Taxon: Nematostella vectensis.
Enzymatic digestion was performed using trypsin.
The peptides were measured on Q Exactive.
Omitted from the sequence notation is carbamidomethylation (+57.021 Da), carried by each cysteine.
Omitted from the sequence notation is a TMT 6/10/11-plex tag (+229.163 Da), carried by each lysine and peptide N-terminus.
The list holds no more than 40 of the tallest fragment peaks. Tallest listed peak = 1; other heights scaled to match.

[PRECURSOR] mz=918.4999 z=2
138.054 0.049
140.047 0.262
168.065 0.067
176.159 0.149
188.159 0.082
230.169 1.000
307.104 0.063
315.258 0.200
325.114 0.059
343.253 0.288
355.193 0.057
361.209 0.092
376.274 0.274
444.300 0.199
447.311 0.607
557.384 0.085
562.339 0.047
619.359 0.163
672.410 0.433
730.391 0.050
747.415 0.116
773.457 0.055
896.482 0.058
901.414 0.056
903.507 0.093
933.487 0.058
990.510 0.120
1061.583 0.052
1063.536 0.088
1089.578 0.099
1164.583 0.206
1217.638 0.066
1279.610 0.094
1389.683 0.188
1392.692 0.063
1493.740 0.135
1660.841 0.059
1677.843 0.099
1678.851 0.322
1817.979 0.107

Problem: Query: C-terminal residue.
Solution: K = lysine.

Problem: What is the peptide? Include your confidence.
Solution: ITLDTCGVQGDAK [confident]

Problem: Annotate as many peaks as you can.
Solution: 230.169 tag ion; 447.311 y2; 672.410 b4; 343.253 b1; 376.274 y1; 1164.583 y9; 315.258 a1; 444.300 b2; 1389.683 b11; 619.359 y4; 1493.740 y12; 990.510 b7; 747.415 y5; 1089.578 b8; 1279.610 y10; 903.507 y7; 1063.536 y8; 557.384 b3; 1217.638 b9; 1392.692 y11; 933.487 b6; 773.457 b5; 1061.583 a8; 730.391 y5-NH3; 562.339 y3

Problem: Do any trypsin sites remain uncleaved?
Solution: None present.

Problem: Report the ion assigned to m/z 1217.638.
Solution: The ion b9 gives the peak at m/z 1217.638; it corresponds to the first 9 residues (ITLDTCGVQ), charge 1+.

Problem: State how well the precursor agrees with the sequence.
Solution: Error -0.7 ppm vs. calculated m/z 918.5005.